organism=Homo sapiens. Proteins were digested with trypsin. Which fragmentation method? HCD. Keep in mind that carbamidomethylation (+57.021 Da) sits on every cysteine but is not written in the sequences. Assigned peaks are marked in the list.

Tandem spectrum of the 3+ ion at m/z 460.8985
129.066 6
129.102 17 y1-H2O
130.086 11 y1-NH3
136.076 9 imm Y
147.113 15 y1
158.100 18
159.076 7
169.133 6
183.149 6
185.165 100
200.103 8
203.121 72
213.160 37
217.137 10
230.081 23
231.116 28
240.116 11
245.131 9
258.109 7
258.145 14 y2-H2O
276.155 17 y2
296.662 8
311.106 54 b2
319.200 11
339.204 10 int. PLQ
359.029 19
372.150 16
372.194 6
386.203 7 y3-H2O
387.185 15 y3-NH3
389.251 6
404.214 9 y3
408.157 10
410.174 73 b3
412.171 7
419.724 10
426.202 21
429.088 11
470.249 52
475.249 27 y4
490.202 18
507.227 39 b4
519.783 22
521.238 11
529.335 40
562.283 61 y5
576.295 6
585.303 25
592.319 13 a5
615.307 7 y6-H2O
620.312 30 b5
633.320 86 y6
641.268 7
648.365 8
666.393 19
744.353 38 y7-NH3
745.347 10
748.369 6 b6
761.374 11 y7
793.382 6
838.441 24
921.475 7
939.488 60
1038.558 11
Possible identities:
1) YM[+15.9949]VPLQASAQEK | 99%
Elemental formula: C60H97N15O20S
Error: -1.3 ppm
Share of listed intensity explained: 42%
Precursor neutral mass: 1379.674 Da